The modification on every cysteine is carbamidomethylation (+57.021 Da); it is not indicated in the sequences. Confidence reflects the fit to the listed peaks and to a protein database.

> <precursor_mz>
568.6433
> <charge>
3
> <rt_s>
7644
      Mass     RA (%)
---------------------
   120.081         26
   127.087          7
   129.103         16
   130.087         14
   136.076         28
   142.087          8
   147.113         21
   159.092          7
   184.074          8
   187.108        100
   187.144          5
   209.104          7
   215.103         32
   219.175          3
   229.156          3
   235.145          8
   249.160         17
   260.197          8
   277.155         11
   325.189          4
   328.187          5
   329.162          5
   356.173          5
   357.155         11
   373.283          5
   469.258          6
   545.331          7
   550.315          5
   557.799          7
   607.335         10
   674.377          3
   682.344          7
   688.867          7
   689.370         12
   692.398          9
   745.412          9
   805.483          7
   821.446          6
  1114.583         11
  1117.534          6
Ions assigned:
120.08,imm F
129.10,y1-H2O
130.09,y1-NH3
136.08,imm Y
147.11,y1
187.11,a2
187.14,y3(2+)
215.10,b2
249.16,internal LY-CO
260.20,y2
277.16,internal LY
328.19,b3
373.28,y3
545.33,y5
557.80,y10(2+)
607.34,y11(2+)
688.87,y12(2+)
689.37,y12(2+) 13C
692.40,y6
745.41,y13(2+)
805.48,y7
1114.58,y10
Sequence: DVLYVGDHIFGDILK (high)
Calculated monoisotopic mass: 1702.8930 Da
Error: +8.8 ppm
Backbone bonds with an ion: 10 of 14
Observed mass: 1702.908 Da
Order not fixed by the main ion series: D1-V2, G6-H8, G11-D12

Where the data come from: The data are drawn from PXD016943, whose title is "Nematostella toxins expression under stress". Species sampled: Nematostella vectensis. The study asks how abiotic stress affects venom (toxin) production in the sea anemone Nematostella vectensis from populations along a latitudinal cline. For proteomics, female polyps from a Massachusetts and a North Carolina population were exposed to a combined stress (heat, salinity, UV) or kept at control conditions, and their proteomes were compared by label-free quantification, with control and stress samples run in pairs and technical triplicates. The digesting enzyme was trypsin. Instrument: Q Exactive; fragmentation: HCD.